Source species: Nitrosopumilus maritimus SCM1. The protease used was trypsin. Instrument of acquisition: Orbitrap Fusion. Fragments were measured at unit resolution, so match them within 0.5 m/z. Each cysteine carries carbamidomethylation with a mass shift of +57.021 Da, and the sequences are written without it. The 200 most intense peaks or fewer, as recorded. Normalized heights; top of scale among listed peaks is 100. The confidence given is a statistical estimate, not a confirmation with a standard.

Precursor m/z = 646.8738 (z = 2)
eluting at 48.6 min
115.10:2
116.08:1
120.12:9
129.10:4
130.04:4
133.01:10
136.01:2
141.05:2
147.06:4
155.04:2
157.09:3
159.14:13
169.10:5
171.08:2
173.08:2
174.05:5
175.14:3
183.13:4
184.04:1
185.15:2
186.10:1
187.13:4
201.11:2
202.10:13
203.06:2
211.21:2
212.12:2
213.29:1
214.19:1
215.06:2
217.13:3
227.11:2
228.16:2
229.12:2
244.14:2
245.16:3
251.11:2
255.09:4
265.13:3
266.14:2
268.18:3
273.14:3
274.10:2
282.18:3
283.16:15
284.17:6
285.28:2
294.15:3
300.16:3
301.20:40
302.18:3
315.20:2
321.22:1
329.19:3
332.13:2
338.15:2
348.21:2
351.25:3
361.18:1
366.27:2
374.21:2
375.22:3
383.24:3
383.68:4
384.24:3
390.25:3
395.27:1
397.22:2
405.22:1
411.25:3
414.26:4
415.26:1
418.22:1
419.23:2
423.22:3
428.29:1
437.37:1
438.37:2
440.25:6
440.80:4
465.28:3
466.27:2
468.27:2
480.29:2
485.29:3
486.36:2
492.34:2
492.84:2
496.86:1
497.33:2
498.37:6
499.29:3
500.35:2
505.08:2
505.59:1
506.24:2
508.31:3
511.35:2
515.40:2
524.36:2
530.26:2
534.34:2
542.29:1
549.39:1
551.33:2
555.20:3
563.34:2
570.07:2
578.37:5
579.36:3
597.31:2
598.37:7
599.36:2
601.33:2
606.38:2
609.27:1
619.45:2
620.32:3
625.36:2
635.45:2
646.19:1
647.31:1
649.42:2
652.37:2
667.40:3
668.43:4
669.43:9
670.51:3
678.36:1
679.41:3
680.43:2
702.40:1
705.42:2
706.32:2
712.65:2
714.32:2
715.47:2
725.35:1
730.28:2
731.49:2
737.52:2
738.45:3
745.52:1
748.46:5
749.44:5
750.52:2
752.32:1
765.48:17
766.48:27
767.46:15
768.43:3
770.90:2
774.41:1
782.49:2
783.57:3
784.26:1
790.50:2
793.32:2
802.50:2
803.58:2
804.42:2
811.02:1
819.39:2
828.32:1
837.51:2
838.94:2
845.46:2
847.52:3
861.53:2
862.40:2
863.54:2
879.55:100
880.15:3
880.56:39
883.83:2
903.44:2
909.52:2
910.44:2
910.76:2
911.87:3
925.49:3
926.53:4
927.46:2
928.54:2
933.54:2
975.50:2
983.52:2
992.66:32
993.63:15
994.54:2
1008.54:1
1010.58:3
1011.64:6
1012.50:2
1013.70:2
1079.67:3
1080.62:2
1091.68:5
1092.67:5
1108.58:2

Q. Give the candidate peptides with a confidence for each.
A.
#1 NSVLPLAIFYR (0.95)

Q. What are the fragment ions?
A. 120.12 F immonium, 174.05 a2, 175.14 y1, 202.10 b2, 273.14 a3, 283.16 b3-H2O, 301.20 b3, 338.15 y2, 414.26 b4, 415.26 b4+i, 485.29 y3, 598.37 y4, 599.36 y4+i, 669.43 y5, 670.51 y5+i, 765.48 y6-NH3, 782.49 y6, 879.55 y7, 992.66 y8, 993.63 y8+i, 1091.68 y9